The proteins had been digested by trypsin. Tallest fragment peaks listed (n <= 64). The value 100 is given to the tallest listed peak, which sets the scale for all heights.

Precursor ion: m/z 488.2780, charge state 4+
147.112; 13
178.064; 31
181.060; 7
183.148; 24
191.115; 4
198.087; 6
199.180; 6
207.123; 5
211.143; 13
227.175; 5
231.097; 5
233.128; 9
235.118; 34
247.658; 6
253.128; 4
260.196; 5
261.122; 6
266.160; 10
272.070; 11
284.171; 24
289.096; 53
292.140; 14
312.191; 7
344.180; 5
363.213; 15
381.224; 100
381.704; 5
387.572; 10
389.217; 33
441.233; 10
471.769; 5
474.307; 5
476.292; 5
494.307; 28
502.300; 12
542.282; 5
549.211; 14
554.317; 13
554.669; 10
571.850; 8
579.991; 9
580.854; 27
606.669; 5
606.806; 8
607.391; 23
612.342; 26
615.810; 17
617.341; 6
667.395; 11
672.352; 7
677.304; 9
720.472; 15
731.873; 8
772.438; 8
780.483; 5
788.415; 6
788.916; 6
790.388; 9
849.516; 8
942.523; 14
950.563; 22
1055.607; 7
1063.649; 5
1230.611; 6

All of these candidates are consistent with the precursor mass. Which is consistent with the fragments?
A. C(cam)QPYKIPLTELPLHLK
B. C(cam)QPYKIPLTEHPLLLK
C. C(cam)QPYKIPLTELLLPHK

Final answer: C, C(cam)QPYKIPLTELLLPHK. Matching b and y ions: 17 for A, 15 for B and 21 for C.

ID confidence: 0.99
Explained peaks: y1+ at 147.112, y2+ at 284.171, y3+ at 381.224, y3++ at 191.115, y4+ at 494.307, y4++ at 247.658, y5+ at 607.391, y6+ at 720.472, y7+ at 849.516, y8+ at 950.563, y9+ at 1063.649, y10++ at 580.854, y10+++ at 387.572, y14+++ at 554.669, b2+ at 289.096, b4+ at 549.211, b5+ at 677.304, b6+ at 790.388, b10+ at 1230.611, b10++ at 615.810, b11++ at 672.352, y2-H2O+ at 266.160, y3-H2O+ at 363.213, y10-H2O++ at 571.850, b2-NH3+ at 272.070, b9-H2O++ at 542.282, b10-H2O++ at 606.806, int(IP-CO) at 183.148, int(LL-CO) at 199.180, int(PH-CO) at 207.123, int(IP) at 211.143, int(LL) at 227.175, int(TE) at 231.097, int(PY-CO) at 233.128, int(PH) at 235.118, int(PY) at 261.122, int(PLT) at 312.191, int(LTE) at 344.180, int(PYK) at 389.217, int(PLTE) at 441.233, int(PYKI) at 502.300, int(PLTEL) at 554.317